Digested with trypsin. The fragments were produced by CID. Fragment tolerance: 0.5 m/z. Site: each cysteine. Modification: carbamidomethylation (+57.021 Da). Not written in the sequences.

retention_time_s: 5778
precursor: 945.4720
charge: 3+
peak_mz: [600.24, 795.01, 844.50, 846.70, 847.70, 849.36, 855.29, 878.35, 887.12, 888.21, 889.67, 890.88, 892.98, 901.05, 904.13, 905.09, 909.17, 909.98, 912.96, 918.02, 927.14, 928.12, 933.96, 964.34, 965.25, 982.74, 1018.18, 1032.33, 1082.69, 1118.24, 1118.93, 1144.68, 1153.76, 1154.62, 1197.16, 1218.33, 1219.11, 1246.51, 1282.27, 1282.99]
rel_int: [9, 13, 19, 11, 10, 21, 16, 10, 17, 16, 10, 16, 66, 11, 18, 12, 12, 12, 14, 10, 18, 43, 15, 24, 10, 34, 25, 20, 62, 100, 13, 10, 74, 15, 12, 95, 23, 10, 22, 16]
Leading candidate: SALQEAAEAYLVGLFEDTNLCAIHAK
Estimated confidence: strong
Mods: only the fixed ones | Precursor mass error: -0.5 ppm | Intensity explained: 58% | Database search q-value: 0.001 | Order not fixed by the main ion series: S1-A2, G13-K26
Ions assigned: 600.24 -> b6 | 795.01 -> y14(2+) | 844.50 -> y15(2+) | 855.29 -> y23(3+) | 892.98 -> y24(3+) | 901.05 -> y16(2+) | 982.74 -> y17(2+) | 1018.18 -> y18(2+) | 1082.69 -> y19(2+) | 1118.24 -> y20(2+) | 1153.76 -> y21(2+) | 1218.33 -> y22(2+) | 1246.51 -> b12 | 1282.27 -> y23(2+)